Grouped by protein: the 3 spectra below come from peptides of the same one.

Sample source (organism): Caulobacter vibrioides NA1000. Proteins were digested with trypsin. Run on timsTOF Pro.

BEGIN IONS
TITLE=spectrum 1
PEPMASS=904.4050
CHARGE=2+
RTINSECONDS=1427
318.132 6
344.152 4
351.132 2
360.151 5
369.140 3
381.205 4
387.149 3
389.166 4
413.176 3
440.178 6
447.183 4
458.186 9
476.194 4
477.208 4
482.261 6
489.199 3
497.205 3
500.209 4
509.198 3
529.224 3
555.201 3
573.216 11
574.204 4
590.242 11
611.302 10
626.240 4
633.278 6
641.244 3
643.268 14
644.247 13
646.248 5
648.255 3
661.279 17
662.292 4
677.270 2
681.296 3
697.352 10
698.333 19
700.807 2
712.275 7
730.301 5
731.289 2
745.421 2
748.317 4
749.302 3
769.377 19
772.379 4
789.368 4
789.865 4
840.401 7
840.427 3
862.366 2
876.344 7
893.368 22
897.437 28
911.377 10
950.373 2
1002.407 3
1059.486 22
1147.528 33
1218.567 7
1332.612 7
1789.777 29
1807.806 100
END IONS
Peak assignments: 482.26 y4+, 611.30 y5+, 698.33 y6+, 769.38 y7+, 840.40 y8+, 897.44 y9+, 1147.53 y11+, 1218.57 y12+, 1332.61 y13+, 789.37 y16++, 318.13 b3+, 476.19 b5+, 590.24 b6+, 661.28 b7+, 748.32 b8+, 911.38 b9+, 681.30 y6-NH3+, 387.15 b4-H2O+, 458.19 b5-H2O+, 573.22 b6-NH3+, 643.27 b7-H2O+, 644.25 b7-NH3+, 730.30 b8-H2O+, 731.29 b8-NH3+, 893.37 b9-H2O+, 950.37 b10-H2O+, 1807.81 precursor+, 360.15 int(SSAN), 389.17 int(ASQ(+0.98)T), 789.87 y16++ M+1
ID: TESSANASYGAASQ(+0.98)TSFK [very high, 98%]

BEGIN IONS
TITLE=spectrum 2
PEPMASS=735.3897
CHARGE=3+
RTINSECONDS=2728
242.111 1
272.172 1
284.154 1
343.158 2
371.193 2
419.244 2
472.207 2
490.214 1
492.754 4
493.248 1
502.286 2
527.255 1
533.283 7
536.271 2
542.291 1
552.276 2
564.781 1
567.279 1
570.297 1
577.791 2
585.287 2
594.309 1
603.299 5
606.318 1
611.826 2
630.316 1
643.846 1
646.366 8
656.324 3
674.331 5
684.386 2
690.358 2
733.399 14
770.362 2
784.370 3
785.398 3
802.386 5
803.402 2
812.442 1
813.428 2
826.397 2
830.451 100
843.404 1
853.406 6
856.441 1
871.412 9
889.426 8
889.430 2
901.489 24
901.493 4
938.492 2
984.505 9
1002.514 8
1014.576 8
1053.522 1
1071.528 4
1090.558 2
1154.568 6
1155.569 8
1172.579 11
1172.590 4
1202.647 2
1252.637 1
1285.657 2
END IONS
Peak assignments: 272.17 y2+, 419.24 y3+, 533.28 y4+, 646.37 y5+, 733.40 y6+, 830.45 y7+, 901.49 y8+, 1014.58 y9+, 1202.65 y11+, 490.21 b5+, 603.30 b6+, 674.33 b7+, 802.39 b8+, 889.43 b9+, 1002.51 b10+, 812.44 y7-H2O+, 813.43 y7-NH3+, 242.11 b3-H2O+, 343.16 b4-H2O+, 472.21 b5-H2O+, 585.29 b6-H2O+, 656.32 b7-H2O+, 871.41 b9-H2O+, 984.51 b10-H2O+, 1071.53 b11-H2O+, 1172.58 b12-H2O+, 1285.66 b13-H2O+
ID: TGTTELAQSLSTLAPSINFPR [very high, 99%]

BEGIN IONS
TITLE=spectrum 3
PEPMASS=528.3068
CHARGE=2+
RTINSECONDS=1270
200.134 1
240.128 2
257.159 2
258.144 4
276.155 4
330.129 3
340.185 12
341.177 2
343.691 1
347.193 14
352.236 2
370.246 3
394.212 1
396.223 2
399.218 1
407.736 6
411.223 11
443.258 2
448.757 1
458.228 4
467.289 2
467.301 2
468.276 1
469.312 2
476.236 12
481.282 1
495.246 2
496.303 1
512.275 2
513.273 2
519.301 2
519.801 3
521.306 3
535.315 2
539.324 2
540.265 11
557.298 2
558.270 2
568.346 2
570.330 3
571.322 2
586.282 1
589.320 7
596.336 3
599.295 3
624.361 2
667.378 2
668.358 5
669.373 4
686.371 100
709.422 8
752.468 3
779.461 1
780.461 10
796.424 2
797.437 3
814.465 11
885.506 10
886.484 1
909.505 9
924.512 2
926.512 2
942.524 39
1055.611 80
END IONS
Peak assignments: 276.16 y2+, 347.19 y3+, 476.24 y4+, 589.32 y5+, 686.37 y6+, 343.69 y6++, 814.47 y7+, 407.74 y7++, 885.51 y8+, 443.26 y8++, 942.52 y9+, 370.25 b4+, 467.30 b5+, 709.42 b7+, 780.46 b8+, 909.51 b9+, 258.14 y2-H2O+, 458.23 y4-H2O+, 668.36 y6-H2O+, 797.44 y7-NH3+, 924.51 y9-H2O+, 352.24 b4-H2O+, 752.47 a8+, 519.30 precursor-H2O++, 519.80 precursor-NH3++, 1055.61 precursor+, 257.16 int(GAK), 330.13 int(EAE), 340.19 int(PLE), 411.22 int(PLEA), 540.27 int(PLEAE)
ID: LGAKPLEAEK [very high, 99%]

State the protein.
TonB-dependent outer membrane receptor (CCNA_01738, A0A0H3C848).

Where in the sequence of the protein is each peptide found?
TGTTELAQSLSTLAPSINFPR (66-86), TESSANASYGAASQTSFK (358-375), LGAKPLEAEK (554-563).

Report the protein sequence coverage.
Coverage = 49/809 residues = 6%.